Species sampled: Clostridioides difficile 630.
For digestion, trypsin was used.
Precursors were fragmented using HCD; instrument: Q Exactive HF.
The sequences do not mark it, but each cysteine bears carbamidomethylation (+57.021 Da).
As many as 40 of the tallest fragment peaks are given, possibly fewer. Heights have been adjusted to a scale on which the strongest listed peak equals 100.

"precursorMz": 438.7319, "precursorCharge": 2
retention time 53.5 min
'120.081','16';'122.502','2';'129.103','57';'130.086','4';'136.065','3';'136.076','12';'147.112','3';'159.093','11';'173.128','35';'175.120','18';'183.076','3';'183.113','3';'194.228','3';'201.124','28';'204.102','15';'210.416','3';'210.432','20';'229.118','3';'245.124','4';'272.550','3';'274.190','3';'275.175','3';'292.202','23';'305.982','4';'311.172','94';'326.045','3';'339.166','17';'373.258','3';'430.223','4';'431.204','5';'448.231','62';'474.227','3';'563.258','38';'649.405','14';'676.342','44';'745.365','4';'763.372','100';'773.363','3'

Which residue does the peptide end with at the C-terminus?
It is arginine (R).

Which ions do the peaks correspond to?
y1 at 175.120; y3 at 448.231; y4 at 563.258; y5 at 676.342; y6 at 763.372; b2 at 201.124; y2-17 at 245.124; y3-17 at 431.204; y6-18 at 745.365; b2-18 at 183.113; a2 at 173.128; prec-17^2 at 430.223; int. ID at 229.118; imm. W at 159.093

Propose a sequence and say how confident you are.
1. ISIDWSR: very high

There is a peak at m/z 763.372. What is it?
At m/z 763.372: y6, corresponding to the last 6 residues (SIDWSR), charge 1+.

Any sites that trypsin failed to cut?
Missed sites: 0.

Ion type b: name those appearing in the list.
b2.

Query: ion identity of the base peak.
m/z 763.372 = y6; the last 6 residues (SIDWSR), charge 1+.